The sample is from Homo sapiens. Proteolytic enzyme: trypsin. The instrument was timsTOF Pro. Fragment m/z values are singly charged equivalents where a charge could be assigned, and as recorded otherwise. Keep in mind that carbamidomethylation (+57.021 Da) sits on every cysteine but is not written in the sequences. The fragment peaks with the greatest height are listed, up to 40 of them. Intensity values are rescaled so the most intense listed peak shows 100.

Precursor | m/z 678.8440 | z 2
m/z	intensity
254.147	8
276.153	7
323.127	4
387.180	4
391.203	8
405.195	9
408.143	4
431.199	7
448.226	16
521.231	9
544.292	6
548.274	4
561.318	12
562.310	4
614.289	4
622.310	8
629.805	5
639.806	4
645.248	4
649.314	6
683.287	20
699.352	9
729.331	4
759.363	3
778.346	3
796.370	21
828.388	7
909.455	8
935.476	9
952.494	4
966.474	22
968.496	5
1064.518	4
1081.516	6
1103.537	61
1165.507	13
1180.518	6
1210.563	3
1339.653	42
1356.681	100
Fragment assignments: 276.15 (y_2+), 405.20 (y_3+), 683.29 (y_5+), 796.37 (y_6+), 909.46 (y_7+), 966.47 (y_8+), 1103.54 (y_9+), 254.15 (b_2+), 391.20 (b_3+), 448.23 (b_4+), 561.32 (b_5+), 952.49 (b_8+), 1081.52 (b_9+), 1210.56 (b_10+), 387.18 (y_3-H2O+), 778.35 (y_6-H2O+), 431.20 (b_4-NH3+), 544.29 (b_5-NH3+), 935.48 (b_8-NH3+), 1064.52 (b_9-NH3+)
Putative peptide: (+26.02)-INHGILYDEEK, probability 0.85; else another sequence or form, probability 0.15
PTMs: an acetaldehyde adduct on the N-terminus
Calculated monoisotopic mass: 1355.6721 Da
Mass error: +1.0 ppm
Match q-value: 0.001
Neutral mass: 1355.673 Da